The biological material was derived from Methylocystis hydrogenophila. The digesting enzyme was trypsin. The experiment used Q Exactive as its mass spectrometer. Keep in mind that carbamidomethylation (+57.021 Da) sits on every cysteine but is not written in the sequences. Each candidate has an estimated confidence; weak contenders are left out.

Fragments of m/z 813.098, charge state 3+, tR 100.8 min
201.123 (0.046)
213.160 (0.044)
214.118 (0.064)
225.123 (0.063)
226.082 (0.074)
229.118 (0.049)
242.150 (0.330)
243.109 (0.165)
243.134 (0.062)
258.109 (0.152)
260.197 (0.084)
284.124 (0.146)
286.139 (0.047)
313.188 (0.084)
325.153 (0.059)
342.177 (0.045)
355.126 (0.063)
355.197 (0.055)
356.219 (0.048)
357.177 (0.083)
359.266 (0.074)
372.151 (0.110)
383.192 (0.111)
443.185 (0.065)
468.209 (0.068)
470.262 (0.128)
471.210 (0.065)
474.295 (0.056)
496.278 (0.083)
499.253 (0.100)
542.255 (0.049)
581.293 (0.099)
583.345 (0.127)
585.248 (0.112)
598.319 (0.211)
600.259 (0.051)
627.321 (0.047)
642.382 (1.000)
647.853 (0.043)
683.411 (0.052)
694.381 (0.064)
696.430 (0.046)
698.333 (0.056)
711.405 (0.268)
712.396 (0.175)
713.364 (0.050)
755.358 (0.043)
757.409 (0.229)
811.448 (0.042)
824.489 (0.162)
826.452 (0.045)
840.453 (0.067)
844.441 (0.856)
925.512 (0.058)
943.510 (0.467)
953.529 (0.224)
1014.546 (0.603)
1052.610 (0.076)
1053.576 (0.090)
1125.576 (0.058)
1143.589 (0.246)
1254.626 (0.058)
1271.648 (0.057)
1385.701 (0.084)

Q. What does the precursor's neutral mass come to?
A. Neutral mass: 2436.272 Da; formula: (m/z − 1.00728) × 3.

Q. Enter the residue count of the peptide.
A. Peptide length = 23 residues.

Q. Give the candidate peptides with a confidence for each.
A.
- LQAGEVLLEVNQEAVSDPADVLK	99%

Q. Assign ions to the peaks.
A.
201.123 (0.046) int EV-CO
213.160 (0.044) int VL
214.118 (0.064) int VN
225.123 (0.063) b2-NH3
226.082 (0.074) ?
229.118 (0.049) int EV
242.150 (0.330) b2
243.109 (0.165) int NQ
243.134 (0.062) int LE
258.109 (0.152) int QE
260.197 (0.084) y2
284.124 (0.146) int DPA
286.139 (0.047) int GEV
313.188 (0.084) b3
325.153 (0.059) ?
342.177 (0.045) int VNQ
355.126 (0.063) ?
355.197 (0.055) ?
356.219 (0.048) int LLE
357.177 (0.083) int AGEV
359.266 (0.074) y3
372.151 (0.110) int NQE
383.192 (0.111) int PADV
443.185 (0.065) ?
468.209 (0.068) ?
470.262 (0.128) ?
471.210 (0.065) ?
474.295 (0.056) y4
496.278 (0.083) int PADVL
499.253 (0.100) b5
542.255 (0.049) ?
581.293 (0.099) b6-NH3
583.345 (0.127) ?
585.248 (0.112) ?
598.319 (0.211) b6
600.259 (0.051) ?
627.321 (0.047) y12-H2O 2+
642.382 (1.000) y6
647.853 (0.043) ?
683.411 (0.052) a7
694.381 (0.064) b7-NH3
696.430 (0.046) ?
698.333 (0.056) ?
711.405 (0.268) b7
712.396 (0.175) ?
713.364 (0.050) ?
755.358 (0.043) ?
757.409 (0.229) y7
811.448 (0.042) ?
824.489 (0.162) b8
826.452 (0.045) ?
840.453 (0.067) ?
844.441 (0.856) y8
925.512 (0.058) ?
943.510 (0.467) y9
953.529 (0.224) b9
1014.546 (0.603) y10
1052.610 (0.076) ?
1053.576 (0.090) ?
1125.576 (0.058) y11-H2O
1143.589 (0.246) y11
1254.626 (0.058) y12-NH3
1271.648 (0.057) y12
1385.701 (0.084) y13

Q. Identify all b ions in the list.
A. b2, b3, b5, b6, b7, b8 and b9.

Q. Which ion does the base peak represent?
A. The ion at m/z 642.382 is y6, corresponding to the last 6 residues (PADVLK), charge 1+.

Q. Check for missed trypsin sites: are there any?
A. Zero.

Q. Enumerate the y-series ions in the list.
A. y2, y3, y4, y6, y7, y8, y9, y10, y11, y12 and y13.